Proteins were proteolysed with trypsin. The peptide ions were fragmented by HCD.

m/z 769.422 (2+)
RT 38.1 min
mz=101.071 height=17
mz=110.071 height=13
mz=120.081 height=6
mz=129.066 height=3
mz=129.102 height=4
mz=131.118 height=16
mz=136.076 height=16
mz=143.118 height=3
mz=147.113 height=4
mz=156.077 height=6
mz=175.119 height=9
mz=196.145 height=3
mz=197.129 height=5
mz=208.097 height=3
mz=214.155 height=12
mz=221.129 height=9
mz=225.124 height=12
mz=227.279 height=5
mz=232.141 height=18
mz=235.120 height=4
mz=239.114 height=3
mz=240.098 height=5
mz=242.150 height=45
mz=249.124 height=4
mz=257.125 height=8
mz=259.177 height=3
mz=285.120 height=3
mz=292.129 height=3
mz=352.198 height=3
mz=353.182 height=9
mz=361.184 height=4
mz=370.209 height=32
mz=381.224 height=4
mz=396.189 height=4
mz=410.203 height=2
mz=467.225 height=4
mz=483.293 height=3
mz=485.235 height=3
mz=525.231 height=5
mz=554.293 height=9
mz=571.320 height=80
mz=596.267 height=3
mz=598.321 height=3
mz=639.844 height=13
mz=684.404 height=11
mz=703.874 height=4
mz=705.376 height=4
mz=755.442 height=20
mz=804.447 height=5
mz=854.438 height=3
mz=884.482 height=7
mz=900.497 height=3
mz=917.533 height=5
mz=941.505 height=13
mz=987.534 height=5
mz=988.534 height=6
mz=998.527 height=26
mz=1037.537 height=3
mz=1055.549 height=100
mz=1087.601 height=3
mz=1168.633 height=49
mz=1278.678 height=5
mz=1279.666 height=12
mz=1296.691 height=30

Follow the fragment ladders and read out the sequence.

Precursor m/z 769.422, charge 2+, neutral mass 1536.829 Da.

Reading the y ions from the C-terminus, with water plus a proton (19.018) as the start:
y1 175.119: +156.101 = R
y2 232.141: +57.022 = G
y3 361.184: +129.043 = E
y5 571.320: +210.136 = perhaps L/I + P (order unknown)
y6 684.404: +113.084 = L/I
y7 755.442: +71.038 = A
y8 884.482: +129.040 = E
y9 941.505: +57.023 = G
y10 998.527: +57.022 = G
y11 1055.549: +57.022 = G
y12 1168.633: +113.084 = L/I
y13 1296.691: +128.058 = Q
From the last y ion to the intact peptide (MH+): 241.15 = perhaps L/I + Q (order unknown)

Stepping through the b ions from the N-terminus, beginning from a proton (1.007):
b2 242.150: +241.143 = perhaps L/I + Q (order unknown)
b3 370.209: +128.059 = Q
b4 483.293: +113.084 = L/I
b 854.438: +371.145 = a gap, not read here

From these steps alone: (241.143 Da)QLGGGEAL(210.136 Da)EGR. L is written for L/I.

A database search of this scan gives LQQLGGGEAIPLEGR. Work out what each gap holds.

LQ weighs 241.143, for the gap of 241.143.
PL weighs 210.137, for the gap of 210.136.
Calculated mass 1536.826 Da; observed 1536.829 Da.

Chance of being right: 99%
Ions assigned: y1+ = 175.119, y2+ = 232.141, y3+ = 361.184, y5+ = 571.320, y6+ = 684.404, y7+ = 755.442, y8+ = 884.482, y9+ = 941.505, y10+ = 998.527, y11+ = 1055.549, y12+ = 1168.633, y13+ = 1296.691, b2+ = 242.150, b3+ = 370.209, b4+ = 483.293, b9+ = 854.438, y5-NH3+ = 554.293, y11-H2O+ = 1037.537, y13-H2O+ = 1278.678, y13-NH3+ = 1279.666, y13-H2O++ = 639.844, y14-H2O++ = 703.874, b2-NH3+ = 225.124, b3-H2O+ = 352.198, b3-NH3+ = 353.182, a2+ = 214.155, internal QQ = 257.125, imm(Q) = 101.071